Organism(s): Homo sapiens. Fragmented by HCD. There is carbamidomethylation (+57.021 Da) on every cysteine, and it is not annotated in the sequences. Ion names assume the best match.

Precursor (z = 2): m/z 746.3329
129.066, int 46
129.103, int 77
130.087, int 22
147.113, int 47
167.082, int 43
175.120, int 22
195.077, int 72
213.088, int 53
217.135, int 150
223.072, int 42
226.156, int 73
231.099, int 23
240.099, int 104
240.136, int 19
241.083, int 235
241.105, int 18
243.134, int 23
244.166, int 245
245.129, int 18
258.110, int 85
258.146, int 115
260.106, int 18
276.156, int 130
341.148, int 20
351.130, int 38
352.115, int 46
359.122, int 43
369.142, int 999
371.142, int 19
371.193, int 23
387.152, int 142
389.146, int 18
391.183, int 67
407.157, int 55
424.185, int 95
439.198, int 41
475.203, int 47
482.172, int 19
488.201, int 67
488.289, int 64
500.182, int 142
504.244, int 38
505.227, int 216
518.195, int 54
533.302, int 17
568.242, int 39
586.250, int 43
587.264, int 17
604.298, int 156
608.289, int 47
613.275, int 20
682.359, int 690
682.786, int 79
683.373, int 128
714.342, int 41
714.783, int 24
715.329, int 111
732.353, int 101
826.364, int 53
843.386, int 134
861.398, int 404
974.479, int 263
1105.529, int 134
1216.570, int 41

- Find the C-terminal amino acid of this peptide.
  It is lysine (K).

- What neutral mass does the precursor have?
  M = (m/z − 1.00728) × 2 = 1490.651 Da.

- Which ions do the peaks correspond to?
  147.113 -> y1 +K; 276.156 -> y2 +E; 391.183 -> y3 +D; 505.227 -> y4 +N; 604.298 -> y5 +V; 732.353 -> y6 +Q; 861.398 -> y7 +E; 974.479 -> y8 +I; 1105.529 -> y9 +M; 387.152 -> b3 +EEQ; 518.195 -> b4 +M; 129.103 -> y1-H2O; 130.087 -> y1-NH3; 258.146 -> y2-H2O; 488.201 -> y4-NH3; 587.264 -> y5-NH3; 714.342 -> y6-H2O; 715.329 -> y6-NH3; 843.386 -> y7-H2O; 608.289 -> y10-H2O++; 241.083 -> b2-H2O; 369.142 -> b3-H2O; 500.182 -> b4-H2O; 231.099 -> a2; 240.099 -> EQ-H2O internal; 243.134 -> IE internal; 258.110 -> EQ internal; 260.106 -> QM internal; 359.122 -> NDE internal; 371.193 -> IEQ internal

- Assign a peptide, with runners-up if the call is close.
  EEQMIEQVNDEK (prob. 90%)

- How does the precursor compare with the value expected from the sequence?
  The calculated m/z is 746.3352, so the error is -3.1 ppm.

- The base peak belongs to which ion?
  m/z 369.142 is b3-H2O: the first 3 residues (EEQ), charge 1+ after loss of water.

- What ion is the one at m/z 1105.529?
  The ion at m/z 1105.529 is y9, corresponding to the last 9 residues (MIEQVNDEK), charge 1+.